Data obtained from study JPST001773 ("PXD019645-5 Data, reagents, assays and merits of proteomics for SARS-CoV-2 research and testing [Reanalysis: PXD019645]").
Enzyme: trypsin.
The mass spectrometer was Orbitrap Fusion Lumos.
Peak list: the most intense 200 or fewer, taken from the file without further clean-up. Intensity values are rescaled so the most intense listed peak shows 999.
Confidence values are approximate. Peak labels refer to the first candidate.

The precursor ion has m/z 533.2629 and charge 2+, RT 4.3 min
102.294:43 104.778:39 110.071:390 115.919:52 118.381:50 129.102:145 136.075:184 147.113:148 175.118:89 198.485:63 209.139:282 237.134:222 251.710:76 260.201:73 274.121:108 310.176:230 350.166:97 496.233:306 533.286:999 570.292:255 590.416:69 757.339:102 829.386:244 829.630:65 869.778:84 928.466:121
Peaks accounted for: imm. H 110.071, b4 496.233, a2 209.139, y4 570.292, y6 829.386, y2 310.176, b2 237.134, imm. Y 136.075, y1 147.113, y1-H2O 129.102, y7 928.466, b3-H2O 350.166
Hits: {"HVMQPYYK": 0.99}
Observed mass: 1064.511 Da
Residues the ladder does not order: M3-Q4, P5-Y6